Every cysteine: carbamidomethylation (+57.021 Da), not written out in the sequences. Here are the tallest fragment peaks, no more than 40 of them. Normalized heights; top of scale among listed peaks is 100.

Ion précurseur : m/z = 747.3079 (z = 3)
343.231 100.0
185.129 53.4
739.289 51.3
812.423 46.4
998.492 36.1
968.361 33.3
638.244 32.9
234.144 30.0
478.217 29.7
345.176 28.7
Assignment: KITPENEADCNDNTCDESK (0.90)
Modifications: only the fixed ones; Formula: C86H138N26O40S2; Calculated mass: 2238.9005 Da; Mass error: +0.6 ppm; Share of listed intensity explained: 88%
Peak labels: 234.144 (y2+), 343.231 (b3+), 345.176 (y3-H2O+), 478.217 (y4+), 638.244 (y5+), 739.289 (y6+), 812.423 (b7+), 968.361 (y8+), 998.492 (b9+)

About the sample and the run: The protease here was trypsin. What were the spectra measured on? Q Exactive Plus.